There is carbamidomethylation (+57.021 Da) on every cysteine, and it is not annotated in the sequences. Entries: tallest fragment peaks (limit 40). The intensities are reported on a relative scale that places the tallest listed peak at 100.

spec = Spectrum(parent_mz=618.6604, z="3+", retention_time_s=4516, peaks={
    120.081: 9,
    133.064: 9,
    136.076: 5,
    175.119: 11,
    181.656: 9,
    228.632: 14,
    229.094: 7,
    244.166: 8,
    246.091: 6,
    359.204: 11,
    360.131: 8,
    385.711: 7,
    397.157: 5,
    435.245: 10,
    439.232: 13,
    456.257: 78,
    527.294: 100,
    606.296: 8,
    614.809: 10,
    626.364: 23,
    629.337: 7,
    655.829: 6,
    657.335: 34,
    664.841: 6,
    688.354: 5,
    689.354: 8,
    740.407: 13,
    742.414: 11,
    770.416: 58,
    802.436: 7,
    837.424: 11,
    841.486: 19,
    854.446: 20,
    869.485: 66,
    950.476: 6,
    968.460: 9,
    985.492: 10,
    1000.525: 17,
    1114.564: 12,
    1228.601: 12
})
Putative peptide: DRNTGLLVMNNVAPPSR
Estimated probability: 0.99
Elemental formula: C77H132N26O25S
Explained intensity: 87%
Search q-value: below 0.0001
Source protein: Anti-sigma-K factor RskA (rskA, P9WGX5)
Position in protein: 149-165
Peak annotations: 175.12 -> y1, 228.63 -> y4(2+), 229.09 -> internal NN, 246.09 -> internal MN, 359.20 -> y3, 360.13 -> internal MNN, 385.71 -> b7(2+), 435.25 -> b8(2+), 439.23 -> y4-17, 456.26 -> y4, 527.29 -> y5, 606.30 -> b11-17(2+), 614.81 -> b11(2+), 626.36 -> y6, 629.34 -> a6, 655.83 -> b12-17(2+), 657.34 -> b6, 740.41 -> y7, 770.42 -> b7, 837.42 -> y8-17, 841.49 -> a8, 854.45 -> y8, 869.49 -> b8, 968.46 -> y9-17, 985.49 -> y9, 1000.53 -> b9, 1114.56 -> b10, 1228.60 -> b11

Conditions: The sample is from Mycobacterium tuberculosis H37Rv. Protein digestion was performed with trypsin. Acquired on Orbitrap Eclipse.